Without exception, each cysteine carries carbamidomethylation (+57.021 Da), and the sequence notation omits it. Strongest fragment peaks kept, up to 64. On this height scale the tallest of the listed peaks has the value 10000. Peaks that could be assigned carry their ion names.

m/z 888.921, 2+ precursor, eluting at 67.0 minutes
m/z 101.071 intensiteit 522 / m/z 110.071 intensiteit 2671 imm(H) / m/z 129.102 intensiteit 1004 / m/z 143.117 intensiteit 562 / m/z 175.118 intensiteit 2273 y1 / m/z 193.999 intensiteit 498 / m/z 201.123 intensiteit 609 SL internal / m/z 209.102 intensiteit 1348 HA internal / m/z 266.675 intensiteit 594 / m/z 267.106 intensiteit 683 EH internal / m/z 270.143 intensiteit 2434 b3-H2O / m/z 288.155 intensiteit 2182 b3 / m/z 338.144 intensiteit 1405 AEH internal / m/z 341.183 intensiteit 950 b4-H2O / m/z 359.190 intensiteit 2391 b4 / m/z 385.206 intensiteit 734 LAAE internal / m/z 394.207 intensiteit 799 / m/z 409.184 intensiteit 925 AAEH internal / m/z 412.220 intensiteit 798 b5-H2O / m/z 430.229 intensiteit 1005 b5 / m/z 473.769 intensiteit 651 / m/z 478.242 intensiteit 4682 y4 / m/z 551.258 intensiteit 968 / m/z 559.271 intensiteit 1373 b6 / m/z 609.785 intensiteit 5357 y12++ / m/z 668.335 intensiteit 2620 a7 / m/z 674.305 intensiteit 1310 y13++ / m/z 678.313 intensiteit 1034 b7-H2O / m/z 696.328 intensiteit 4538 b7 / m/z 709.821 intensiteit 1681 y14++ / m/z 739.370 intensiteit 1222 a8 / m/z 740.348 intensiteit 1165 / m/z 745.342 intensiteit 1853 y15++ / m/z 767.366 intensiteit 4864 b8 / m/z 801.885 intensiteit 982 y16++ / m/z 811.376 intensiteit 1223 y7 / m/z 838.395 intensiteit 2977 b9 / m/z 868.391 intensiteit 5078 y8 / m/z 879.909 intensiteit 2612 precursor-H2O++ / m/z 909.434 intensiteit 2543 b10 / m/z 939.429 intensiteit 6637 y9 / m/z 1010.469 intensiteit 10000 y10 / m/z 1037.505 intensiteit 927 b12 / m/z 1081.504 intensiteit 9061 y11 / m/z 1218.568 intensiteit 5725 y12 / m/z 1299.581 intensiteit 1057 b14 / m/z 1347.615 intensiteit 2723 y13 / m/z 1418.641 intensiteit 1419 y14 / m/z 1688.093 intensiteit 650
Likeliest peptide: SSLAAEHAAAGAFDTAMR
P(correct): 0.99
Not ruled out: none
Mods: none | Cleavages seen: 13 of 17 | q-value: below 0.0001 | Neutral mass: 1775.827 Da | Order taken from the database: F13-D14, T15-M17

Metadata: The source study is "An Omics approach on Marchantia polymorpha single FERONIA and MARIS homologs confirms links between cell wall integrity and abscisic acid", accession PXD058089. Species of origin: Marchantia polymorpha. Recorded for this sample: run type: fraction series; material: thallus with rhizoids; pooled conditions: Tak-1, Tak-2, Mpfer-1, Mpmri-1; extract: strong cation exchange fractionation; fraction: SCX fraction 8. Enzymatic digestion was performed using trypsin. The instrument in this experiment was Q Exactive Plus; ions were fragmented by HCD.